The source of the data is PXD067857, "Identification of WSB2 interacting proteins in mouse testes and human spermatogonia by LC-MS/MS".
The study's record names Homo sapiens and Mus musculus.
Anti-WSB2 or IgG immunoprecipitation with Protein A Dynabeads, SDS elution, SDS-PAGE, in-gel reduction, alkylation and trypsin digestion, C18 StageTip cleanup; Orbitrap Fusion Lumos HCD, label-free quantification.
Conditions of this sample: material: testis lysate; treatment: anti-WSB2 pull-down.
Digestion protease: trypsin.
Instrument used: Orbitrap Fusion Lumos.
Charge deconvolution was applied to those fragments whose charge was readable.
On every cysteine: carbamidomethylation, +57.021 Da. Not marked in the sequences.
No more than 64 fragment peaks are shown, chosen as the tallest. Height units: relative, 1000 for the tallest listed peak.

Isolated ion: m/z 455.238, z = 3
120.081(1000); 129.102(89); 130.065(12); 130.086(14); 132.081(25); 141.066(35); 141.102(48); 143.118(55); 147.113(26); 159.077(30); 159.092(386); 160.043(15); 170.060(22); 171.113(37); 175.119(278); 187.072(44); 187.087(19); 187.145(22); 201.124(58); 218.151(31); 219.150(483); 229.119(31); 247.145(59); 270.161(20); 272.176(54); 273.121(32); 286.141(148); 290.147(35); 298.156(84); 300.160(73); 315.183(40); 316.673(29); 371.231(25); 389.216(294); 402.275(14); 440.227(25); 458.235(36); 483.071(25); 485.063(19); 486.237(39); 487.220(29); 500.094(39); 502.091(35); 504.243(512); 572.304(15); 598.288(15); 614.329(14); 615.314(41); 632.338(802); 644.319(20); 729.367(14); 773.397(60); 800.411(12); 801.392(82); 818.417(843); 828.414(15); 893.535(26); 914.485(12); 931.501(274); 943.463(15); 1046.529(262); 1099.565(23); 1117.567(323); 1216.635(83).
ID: FVADLWKDVDR
P(correct): 99%
Mods: none
Calculated mass: 1362.6932 Da
Intensity explained: 86%
Bond coverage: 10 of 10
Residues the ladder does not order: none
Annotated peaks: 175.12 y1, 290.15 y2, 389.22 y3, 504.24 y4, 632.34 y5, 316.67 y5^2+, 818.42 y6, 931.50 y7, 1046.53 y8, 1117.57 y9, 1216.64 y10, 247.15 b2, 273.12 y2-NH3, 486.24 y4-H2O, 487.22 y4-NH3, 614.33 y5-H2O, 615.31 y5-NH3, 800.41 y6-H2O, 801.39 y6-NH3, 1099.57 y9-H2O, 219.15 a2, 143.12 internal VA-CO, 159.08 internal AD-CO, 171.11 internal VA, 187.07 internal AD, 201.12 internal DL-CO, 229.12 internal DL, 286.14 internal VAD, 315.18 internal WK, 120.08 F immonium, 159.09 W immonium